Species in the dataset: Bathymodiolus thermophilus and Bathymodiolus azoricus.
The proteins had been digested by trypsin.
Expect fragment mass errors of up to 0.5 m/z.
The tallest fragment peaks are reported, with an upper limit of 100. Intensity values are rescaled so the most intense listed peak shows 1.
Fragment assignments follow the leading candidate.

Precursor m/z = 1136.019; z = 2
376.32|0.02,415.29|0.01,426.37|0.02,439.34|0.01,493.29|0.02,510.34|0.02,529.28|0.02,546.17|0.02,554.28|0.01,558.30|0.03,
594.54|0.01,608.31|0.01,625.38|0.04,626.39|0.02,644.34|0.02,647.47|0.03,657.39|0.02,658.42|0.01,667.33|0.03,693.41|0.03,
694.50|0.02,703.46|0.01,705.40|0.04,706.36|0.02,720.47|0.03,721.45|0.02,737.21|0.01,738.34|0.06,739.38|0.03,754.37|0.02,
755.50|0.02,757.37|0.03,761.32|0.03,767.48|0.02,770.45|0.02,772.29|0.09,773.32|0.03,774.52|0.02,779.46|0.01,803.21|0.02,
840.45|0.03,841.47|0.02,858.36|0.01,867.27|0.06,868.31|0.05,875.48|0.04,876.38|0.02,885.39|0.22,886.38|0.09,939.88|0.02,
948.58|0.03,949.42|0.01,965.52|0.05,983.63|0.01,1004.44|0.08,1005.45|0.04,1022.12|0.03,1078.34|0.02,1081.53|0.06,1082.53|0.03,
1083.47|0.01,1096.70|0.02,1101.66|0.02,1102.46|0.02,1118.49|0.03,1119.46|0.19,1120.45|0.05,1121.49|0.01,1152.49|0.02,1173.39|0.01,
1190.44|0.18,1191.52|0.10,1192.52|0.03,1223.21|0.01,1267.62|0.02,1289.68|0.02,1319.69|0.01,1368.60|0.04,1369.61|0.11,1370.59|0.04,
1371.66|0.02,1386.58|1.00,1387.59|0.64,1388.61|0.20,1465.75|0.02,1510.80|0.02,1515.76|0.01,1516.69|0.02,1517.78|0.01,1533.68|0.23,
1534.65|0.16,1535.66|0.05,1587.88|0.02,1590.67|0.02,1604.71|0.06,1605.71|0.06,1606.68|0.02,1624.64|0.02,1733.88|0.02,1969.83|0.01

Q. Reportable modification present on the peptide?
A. None to report.

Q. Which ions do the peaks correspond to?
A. 647.47 y5; 667.33 b5; 720.47 b6-18; 738.34 b6; 739.38 b6 isotope; 761.32 y6; 875.48 y7; 876.38 y7 isotope; 885.39 b7; 886.38 b7 isotope; 948.58 y16(2+); 965.52 b8-17; 1004.44 y8; 1005.45 y8 isotope; 1022.12 y17(2+); 1081.53 b9; 1082.53 b9 isotope; 1119.46 y9; 1120.45 y9 isotope; 1190.44 y10; 1191.52 y10 isotope; 1267.62 b11; 1369.61 y12-17; 1370.59 y12-17 isotope; 1386.58 y12; 1387.59 y12 isotope; 1516.69 y13-17; 1517.78 y13-17 isotope; 1533.68 y13; 1534.65 y13 isotope; 1604.71 y14; 1605.71 y14 isotope

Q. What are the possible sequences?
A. IDFYQAFPVADENNTNEQR
Est. probability: 0.99
Also possible: none

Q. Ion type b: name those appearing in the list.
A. b5, b6, b7, b9 and b11.

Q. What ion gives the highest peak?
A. The signal at m/z 1386.58 corresponds to y12, namely the last 12 residues (PVADENNTNEQR), charge 1+.

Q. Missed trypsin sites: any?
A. Missed cleavages: none.